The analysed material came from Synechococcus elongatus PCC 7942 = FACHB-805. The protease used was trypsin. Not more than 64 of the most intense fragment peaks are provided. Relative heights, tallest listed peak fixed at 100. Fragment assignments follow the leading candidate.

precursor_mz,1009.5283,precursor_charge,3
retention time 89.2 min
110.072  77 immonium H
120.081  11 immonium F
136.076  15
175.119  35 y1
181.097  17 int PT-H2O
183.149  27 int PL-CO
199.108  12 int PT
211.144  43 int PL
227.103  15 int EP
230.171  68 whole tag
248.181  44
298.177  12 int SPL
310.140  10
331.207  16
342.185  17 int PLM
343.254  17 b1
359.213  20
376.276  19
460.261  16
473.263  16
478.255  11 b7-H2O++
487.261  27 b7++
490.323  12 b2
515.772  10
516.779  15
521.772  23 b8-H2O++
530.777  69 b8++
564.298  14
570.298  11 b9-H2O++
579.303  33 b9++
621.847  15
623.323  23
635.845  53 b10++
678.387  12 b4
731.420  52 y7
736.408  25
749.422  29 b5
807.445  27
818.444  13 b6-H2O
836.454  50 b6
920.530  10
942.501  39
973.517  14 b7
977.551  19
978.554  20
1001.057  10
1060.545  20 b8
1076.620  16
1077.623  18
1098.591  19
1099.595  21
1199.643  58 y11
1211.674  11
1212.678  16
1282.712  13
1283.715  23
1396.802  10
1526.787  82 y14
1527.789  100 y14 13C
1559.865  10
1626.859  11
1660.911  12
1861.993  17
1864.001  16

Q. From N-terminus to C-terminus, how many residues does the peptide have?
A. Its length is 26 residues.

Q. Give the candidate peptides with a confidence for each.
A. [TMT6plex]-IFMGASHSPLMVPTEPELEPIFAAGR (prob. 99%)
Likely co-fragmented peptide: [TMT6plex]-ETYLALGVPGASVAEGVR [z=2] - y3 331.21, b2 460.26, b3 623.32, b4 736.41, b5 807.45, b6 920.53, y10 942.50, b7 977.55, b8 1076.62, y12 1098.59, y13 1211.67, y14 1282.71